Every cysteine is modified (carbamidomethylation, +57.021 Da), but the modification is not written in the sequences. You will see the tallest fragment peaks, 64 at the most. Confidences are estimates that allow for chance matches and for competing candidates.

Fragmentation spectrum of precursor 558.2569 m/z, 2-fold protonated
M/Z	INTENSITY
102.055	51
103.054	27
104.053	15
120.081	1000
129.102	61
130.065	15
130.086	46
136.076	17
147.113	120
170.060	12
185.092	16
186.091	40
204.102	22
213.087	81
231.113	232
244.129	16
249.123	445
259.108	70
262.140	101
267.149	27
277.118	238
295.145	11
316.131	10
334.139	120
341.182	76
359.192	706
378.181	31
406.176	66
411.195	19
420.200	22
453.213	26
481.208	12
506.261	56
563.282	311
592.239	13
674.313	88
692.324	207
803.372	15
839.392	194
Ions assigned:
147.113 → y1 +K
262.140 → y2 +D
359.192 → y3 +P
506.261 → y4 +F
563.282 → y5 +G
692.324 → y6 +E
839.392 → y7 +F
420.200 → y7^2+
277.118 → b2 +EF
129.102 → y1-18
130.086 → y1-17
244.129 → y2-18
341.182 → y3-18
674.313 → y6-18
411.195 → y7-18^2+
259.108 → b2-18
406.176 → b3-18
592.239 → b5-18
102.055 → a1
249.123 → a2
185.092 → internal-PD-28
213.087 → internal-PD
267.149 → internal-FF-28
295.145 → internal-FF
316.131 → internal-FEG-18
334.139 → internal-FEG
481.208 → internal-FFEG
120.081 → F immonium
Assignment: EFFEGFPDK - 99%
Mods: none; From protein: Protein S100-A4 (S100A4, P26447); Organism: Homo sapiens

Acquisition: The sample analysed here came from Homo sapiens. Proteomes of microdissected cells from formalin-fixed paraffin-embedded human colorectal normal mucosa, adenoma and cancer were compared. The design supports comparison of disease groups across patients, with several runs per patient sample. Recorded for this sample: material: colorectal tissue, microdissected cells (FFPE); clinical group: cancer. Fragmentation mode: HCD.